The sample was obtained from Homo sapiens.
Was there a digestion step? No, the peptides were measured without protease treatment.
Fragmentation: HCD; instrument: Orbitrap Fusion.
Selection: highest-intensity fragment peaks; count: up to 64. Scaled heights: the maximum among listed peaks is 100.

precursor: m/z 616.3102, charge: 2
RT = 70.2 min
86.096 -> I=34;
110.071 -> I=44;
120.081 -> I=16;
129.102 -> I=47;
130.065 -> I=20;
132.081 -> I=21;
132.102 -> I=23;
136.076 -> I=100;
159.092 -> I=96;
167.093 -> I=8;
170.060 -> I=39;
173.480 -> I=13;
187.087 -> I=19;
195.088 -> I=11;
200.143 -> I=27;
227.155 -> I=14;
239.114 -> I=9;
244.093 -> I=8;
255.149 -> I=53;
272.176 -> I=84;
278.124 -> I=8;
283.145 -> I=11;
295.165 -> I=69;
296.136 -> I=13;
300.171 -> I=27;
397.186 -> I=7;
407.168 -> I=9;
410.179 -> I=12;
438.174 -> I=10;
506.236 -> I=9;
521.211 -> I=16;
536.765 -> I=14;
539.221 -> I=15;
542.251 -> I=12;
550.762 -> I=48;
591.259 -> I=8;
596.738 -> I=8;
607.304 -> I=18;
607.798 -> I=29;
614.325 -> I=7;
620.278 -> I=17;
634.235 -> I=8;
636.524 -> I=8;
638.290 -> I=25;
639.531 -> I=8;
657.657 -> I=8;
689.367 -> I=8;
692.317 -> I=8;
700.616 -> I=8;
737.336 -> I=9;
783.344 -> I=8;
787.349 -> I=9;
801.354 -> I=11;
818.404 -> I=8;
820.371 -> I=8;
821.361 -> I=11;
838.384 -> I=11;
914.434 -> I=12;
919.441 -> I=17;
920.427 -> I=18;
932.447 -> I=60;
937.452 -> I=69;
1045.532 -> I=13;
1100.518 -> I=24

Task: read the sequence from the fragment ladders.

Taking the precursor at m/z 616.3102 with its charge of 2+, we get a neutral mass of 1230.606 Da.

Starting from water plus a proton (19.018), the y series reads from the C-terminus:
y1 132.102: +113.084 = L/I
y2 295.165: +163.063 = Y
y ion 689.367: +394.202 = residues not identified by this step
y ion 818.404: +129.037 = E
y ion 932.447: +114.043 = N
y ion 1045.532: +113.085 = L/I
Spacing between the final y ion and MH+: 186.08 = W

Take a proton (1.007) as the start and read the b series from the N-terminus:
b2 300.171: +299.164 = a gap, perhaps L/I + W
b ion 737.336: +437.165 = residues not identified by this step
b ion 838.384: +101.048 = T
b ion 937.452: +99.068 = V
b ion 1100.518: +163.066 = Y
From the last b ion up to MH+ less water: 113.08 = L/I

Across the two ladders, b 737.336 to the complement of y 689.367: 194.08 = a gap, perhaps G + H

Sequence with mass gaps: WLNE[194.08]TVYL. L stands for leucine or isoleucine, which have the same mass.

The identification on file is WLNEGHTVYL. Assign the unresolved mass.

- GH: calculated 194.080, observed 194.08
Its calculated mass is 1230.603 Da, and the precursor gives 1230.606.

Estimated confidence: near certain, 99%
Peak labels:
ion	m/z
imm. L/I	86.096
imm. H	110.071
y1+	132.102
imm. Y	136.076
imm. W	159.092
int(GH-CO)	167.093
int(GH)	195.088
int(HT)	239.114
int(NE)	244.093
a2+	272.176
int(GHT-H2O)	278.124
y2+	295.165
int(GHT)	296.136
b2+	300.171
b3-NH3+	397.186
int(NEGH)	438.174
b9-NH3++	542.251
b9++	550.762
parent-H2O++	607.304
parent-NH3++	607.798
y5-H2O+	614.325
y6+	689.367
b6+	737.336
y7+	818.404
b7-H2O+	820.371
b7-NH3+	821.361
b7+	838.384
y8-H2O+	914.434
b8-H2O+	919.441
b8-NH3+	920.427
y8+	932.447
b8+	937.452
y9+	1045.532
b9+	1100.518